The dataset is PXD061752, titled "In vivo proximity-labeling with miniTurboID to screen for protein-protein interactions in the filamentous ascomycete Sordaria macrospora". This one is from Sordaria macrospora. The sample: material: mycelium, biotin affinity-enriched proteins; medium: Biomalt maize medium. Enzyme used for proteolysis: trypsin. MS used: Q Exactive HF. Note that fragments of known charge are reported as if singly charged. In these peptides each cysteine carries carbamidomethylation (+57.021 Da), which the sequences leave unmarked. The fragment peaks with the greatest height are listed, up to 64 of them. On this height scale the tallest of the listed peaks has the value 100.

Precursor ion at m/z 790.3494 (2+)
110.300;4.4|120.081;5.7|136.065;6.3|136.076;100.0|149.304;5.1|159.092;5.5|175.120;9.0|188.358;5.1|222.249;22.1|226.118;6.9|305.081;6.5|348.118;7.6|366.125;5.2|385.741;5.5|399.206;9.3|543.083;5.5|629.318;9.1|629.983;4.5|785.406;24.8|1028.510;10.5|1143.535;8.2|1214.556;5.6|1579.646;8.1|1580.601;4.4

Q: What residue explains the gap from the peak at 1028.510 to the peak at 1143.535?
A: The residue matching the gap of 115.025 is aspartate (D), residue mass 115.027.

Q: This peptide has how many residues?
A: 14 residues.

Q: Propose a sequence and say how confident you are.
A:
1. DSYADGWGVMVSHR (99%)

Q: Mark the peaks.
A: [(175.120, "y1"), (399.206, "y3"), (629.318, "y5"), (785.406, "y7"), (1028.510, "y9"), (1143.535, "y10"), (1214.556, "y11"), (366.125, "b3"), (348.118, "b3-H2O"), (136.076, "Y immonium"), (159.092, "W immonium")]